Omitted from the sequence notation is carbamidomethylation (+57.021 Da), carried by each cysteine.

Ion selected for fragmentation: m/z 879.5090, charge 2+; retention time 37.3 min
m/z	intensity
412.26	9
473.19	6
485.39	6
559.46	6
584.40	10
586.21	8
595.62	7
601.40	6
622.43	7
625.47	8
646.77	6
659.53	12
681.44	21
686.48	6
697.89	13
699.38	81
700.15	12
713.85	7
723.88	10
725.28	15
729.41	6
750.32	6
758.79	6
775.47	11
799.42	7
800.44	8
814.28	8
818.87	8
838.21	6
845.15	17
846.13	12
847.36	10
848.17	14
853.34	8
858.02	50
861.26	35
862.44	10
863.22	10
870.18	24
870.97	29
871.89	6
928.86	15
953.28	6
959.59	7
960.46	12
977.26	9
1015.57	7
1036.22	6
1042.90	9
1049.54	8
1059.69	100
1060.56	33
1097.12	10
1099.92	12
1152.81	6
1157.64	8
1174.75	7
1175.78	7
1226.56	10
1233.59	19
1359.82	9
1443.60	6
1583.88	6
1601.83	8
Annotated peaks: 1059.69: y10, 699.38: b6, 1060.56: y10 M+1, 681.44: b6-H2O, 659.53: y6, 1099.92: b10, 584.40: b5, 1359.82: y13, 1157.64: y11-NH3, 800.44: b7, 1174.75: y11, 1583.88: b15
Peptide matches:
1. IREGKDTISVTGNVLR: 0.99
PTMs: none; Elemental formula: C74H132N24O25; Intensity explained: 36%; Cleavages seen: 6 of 15; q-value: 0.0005; Neutral mass: 1757.003 Da

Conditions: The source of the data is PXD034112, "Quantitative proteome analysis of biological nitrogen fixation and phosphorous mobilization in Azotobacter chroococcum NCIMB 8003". Conditions of this sample: organism: Azotobacter chroococcum; strain: NCIMB 8003; material: cells. The sample was digested using trypsin. Fragment spectra were generated by CID and measured on Orbitrap Fusion. Low-resolution MS/MS; allow 0.5 m/z on fragment masses.